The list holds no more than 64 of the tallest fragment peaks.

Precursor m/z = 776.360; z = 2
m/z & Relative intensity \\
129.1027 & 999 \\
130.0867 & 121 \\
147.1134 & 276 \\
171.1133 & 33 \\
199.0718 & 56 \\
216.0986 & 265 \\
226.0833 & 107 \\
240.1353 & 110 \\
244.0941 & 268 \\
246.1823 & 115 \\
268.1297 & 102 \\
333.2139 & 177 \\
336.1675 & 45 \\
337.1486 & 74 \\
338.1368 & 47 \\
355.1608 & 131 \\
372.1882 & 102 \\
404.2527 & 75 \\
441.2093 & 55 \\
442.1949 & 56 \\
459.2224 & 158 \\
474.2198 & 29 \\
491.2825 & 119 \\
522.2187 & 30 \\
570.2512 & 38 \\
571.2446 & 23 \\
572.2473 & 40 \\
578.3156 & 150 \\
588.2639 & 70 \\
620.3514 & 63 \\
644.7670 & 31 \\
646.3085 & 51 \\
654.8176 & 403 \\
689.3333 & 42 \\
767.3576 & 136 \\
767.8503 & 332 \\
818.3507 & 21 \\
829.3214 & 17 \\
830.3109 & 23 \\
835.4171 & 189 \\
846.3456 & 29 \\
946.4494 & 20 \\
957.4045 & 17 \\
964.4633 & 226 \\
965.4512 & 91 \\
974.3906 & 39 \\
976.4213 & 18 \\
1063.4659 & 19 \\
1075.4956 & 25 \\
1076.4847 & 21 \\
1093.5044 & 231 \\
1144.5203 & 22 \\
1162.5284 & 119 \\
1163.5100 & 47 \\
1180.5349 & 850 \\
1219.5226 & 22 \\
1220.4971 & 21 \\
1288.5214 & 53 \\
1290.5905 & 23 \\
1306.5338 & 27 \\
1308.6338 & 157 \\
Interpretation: NEKSEEEQSSASVK
P(correct): 0.99
Alternatives: none close
Chemical formula: C61H102N18O29 | Share of listed intensity explained: 88% | From protein: Heterogeneous nuclear ribonucleoproteins C1/C2 (Hnrnpc, Q9Z204) | Residues: 238-251 | Species: Mus musculus | Residues whose order the peaks leave open: N1-E2
Interpreted peaks:
| m/z | ion |
|---|---|
| 129.10 | y1-H2O |
| 130.09 | y1-NH3 |
| 147.11 | y1 |
| 216.10 | a2 |
| 226.08 | b2-H2O |
| 244.09 | b2 |
| 246.18 | y2 |
| 333.21 | y3 |
| 355.16 | b3-NH3 |
| 372.19 | b3 |
| 404.25 | y4 |
| 441.21 | b4-H2O |
| 442.19 | b4-NH3 |
| 459.22 | b4 |
| 474.22 | y9-NH3²⁺ |
| 491.28 | y5 |
| 522.22 | b9-H2O²⁺ |
| 570.25 | b5-H2O |
| 571.24 | b5-NH3 |
| 578.32 | y6 |
| 588.26 | b5 |
| 644.77 | b12-H2O²⁺ |
| 646.31 | y12-NH3²⁺ |
| 654.82 | y12²⁺ |
| 767.36 | prec-H2O²⁺ |
| 767.85 | prec-NH3²⁺ |
| 818.35 | a7 |
| 829.32 | b7-NH3 |
| 835.42 | y8 |
| 846.35 | b7 |
| 946.45 | y9-H2O |
| 964.46 | y9 |
| 1075.50 | y10-H2O |
| 1076.48 | y10-NH3 |
| 1093.50 | y10 |
| 1162.53 | y11-H2O |
| 1163.51 | y11-NH3 |
| 1180.53 | y11 |
| 1219.52 | b11 |
| 1288.52 | b12-H2O |
| 1306.53 | b12 |
| 1308.63 | y12 |

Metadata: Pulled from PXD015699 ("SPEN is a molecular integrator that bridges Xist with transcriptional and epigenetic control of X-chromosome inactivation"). Source species: Mus musculus. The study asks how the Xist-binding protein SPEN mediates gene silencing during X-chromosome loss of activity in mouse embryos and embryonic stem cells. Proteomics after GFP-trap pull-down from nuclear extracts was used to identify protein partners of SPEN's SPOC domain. Experimental condition: material: nuclear extract; extract: GFP-trap immunoprecipitate. Proteins were subjected to digestion with trypsin. MS instrument: Q Exactive HF-X | fragmentation: HCD.